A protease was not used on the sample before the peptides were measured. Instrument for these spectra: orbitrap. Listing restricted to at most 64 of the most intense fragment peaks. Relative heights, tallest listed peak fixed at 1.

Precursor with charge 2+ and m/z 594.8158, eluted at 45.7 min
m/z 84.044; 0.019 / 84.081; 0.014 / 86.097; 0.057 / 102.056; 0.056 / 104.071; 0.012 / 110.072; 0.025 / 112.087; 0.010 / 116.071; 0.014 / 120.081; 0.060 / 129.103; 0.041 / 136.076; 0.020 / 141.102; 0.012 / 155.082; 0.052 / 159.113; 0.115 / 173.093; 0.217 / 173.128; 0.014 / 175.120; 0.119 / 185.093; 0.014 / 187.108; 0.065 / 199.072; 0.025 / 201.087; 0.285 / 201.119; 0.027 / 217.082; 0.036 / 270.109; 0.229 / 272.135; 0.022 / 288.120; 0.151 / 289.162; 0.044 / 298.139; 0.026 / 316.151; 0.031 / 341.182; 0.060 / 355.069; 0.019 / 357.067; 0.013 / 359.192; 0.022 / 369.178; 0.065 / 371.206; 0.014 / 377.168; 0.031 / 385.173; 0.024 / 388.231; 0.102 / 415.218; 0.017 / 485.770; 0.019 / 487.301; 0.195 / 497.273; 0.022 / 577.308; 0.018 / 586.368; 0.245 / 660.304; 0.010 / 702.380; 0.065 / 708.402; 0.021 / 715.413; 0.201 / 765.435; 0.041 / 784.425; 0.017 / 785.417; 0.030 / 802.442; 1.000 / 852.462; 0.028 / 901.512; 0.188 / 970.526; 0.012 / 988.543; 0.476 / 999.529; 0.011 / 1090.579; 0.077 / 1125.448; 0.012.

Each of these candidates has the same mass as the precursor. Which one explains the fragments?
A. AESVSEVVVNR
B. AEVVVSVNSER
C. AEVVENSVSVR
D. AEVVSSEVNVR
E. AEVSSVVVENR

A.

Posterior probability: 0.99
Peaks accounted for:
  802.442 y7
  988.543 y9
  201.087 b2
  586.368 y5
  270.109 b3-18
  173.093 a2
  715.413 y6
  487.301 y4
  901.512 y8
  288.120 b3
  175.120 y1
  159.113 internal-SV-28
  388.231 y3
  369.178 b4-18
  187.108 internal-SV
  102.056 immonium E
  289.162 y2
  217.082 internal-ES
  316.151 internal-ESV
  785.417 y7-17
  298.139 internal-ESV-18
  199.072 internal-ES-18
  272.135 y2-17
  84.044 immonium E-18
  485.770 y9-18(2+)
  415.218 internal-VSEV
  784.425 y7-18
  371.206 y3-17
  970.526 y9-18
  112.087 immonium R-17